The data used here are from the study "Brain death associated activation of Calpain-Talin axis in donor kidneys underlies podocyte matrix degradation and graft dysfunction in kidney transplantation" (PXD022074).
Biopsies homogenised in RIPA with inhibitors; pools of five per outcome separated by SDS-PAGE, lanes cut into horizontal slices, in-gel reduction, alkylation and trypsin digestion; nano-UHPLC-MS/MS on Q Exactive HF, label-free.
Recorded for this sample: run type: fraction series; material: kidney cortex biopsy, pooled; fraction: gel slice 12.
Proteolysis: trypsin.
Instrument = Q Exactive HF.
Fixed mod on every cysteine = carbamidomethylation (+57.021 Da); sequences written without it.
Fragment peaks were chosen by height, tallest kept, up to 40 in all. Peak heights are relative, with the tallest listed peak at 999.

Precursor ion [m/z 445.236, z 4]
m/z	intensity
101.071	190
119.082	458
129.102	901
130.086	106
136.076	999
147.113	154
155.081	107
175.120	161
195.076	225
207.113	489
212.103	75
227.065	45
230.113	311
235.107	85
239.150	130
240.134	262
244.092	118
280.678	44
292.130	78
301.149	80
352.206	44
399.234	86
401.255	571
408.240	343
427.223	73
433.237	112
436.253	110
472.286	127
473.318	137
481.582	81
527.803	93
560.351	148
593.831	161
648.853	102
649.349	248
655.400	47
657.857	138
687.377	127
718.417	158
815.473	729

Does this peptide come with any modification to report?
The answer is no.

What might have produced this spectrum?
TQAYQDQKPGTSGLRK
Confidence: very strong

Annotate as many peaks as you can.
101.071,imm. Q
129.102,y1-H2O
130.086,y1-NH3
136.076,imm. Y
147.113,y1
155.081,int PG
207.113,int AY-CO
212.103,b2-H2O
230.113,b2
235.107,int AY
244.092,int QD
280.678,y5²⁺
292.130,int YQ
301.149,b3
399.234,y8-H2O²⁺
408.240,y8²⁺
472.286,y9²⁺
473.318,y4
527.803,y10-NH3²⁺
560.351,y5
593.831,y11²⁺
648.853,y12-H2O²⁺
649.349,y12-NH3²⁺
657.857,y12²⁺
718.417,y7
815.473,y8

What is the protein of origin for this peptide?
Phosphoglucomutase-1 (PGM1, P36871), residues 9 to 24.

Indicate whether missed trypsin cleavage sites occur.
Cleavage did not occur after R15; the total is 1.

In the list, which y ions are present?
y1, y4, y5, y7, y8, y9, y11 and y12.